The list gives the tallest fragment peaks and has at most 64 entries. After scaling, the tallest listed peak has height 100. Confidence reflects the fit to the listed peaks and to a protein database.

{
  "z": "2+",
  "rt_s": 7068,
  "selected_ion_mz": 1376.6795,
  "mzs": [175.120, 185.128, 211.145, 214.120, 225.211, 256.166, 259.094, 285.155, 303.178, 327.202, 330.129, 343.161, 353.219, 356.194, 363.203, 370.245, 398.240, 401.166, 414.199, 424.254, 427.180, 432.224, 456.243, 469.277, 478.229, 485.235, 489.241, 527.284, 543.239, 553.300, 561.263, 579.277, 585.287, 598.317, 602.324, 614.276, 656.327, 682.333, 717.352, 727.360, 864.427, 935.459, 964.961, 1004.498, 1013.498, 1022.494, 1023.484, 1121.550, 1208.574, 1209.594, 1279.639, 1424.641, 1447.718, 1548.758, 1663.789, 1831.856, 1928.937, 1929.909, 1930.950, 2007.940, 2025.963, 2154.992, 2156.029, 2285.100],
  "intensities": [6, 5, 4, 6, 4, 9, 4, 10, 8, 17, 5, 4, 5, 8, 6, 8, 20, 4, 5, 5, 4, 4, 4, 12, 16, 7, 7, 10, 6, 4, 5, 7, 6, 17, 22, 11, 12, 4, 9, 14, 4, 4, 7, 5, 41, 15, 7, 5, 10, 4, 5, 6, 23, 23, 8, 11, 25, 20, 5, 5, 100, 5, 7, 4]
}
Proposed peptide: ALAAAAEEPPPADTPAASVSAFDLGEQR
Confidence: near certain
Also possible: nothing close
Calculated monoisotopic mass: 2751.3352 Da | Precursor error: +3.4 ppm | Bonds covered: 24 of 27 | Organism: Rattus norvegicus
Peak labels: y1 (175.120), y2 (303.178), y3 (432.224), y4 (489.241), y5 (602.324), y6 (717.352), y7 (864.427), y8 (935.459), y9 (1022.494), y10 (1121.550), y11 (1208.574), y12 (1279.639), y14 (1447.718), y15 (1548.758), y16 (1663.789), y18 (1831.856), y19 (1928.937), y19++ (964.961), y20 (2025.963), y20++ (1013.498), y21 (2154.992), b2 (185.128), b3 (256.166), b4 (327.202), b5 (398.240), b6 (469.277), b7 (598.317), b8 (727.360), y5-NH3 (585.287), y9-H2O (1004.498), y20-H2O (2007.940), a5 (370.245), internal AAA (214.120), internal EE (259.094), internal AAAA (285.155), internal AEE (330.129), internal AAAE (343.161), internal PPPA (363.203), internal AAEE (401.166), internal AEEP (427.180), internal PPPAD (478.229), internal PPPADT (579.277)

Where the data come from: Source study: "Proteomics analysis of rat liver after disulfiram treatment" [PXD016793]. The sample originates from Rattus norvegicus. Sample details: strain: Sprague-Dawley; material: liver; treatment: none (standard diet alone); dose: 0 mg/kg body weight; medium: standard diet; time: 12 weeks. Proteins were digested with trypsin. The fragmentation method was HCD, and the measurements were made on Q Exactive.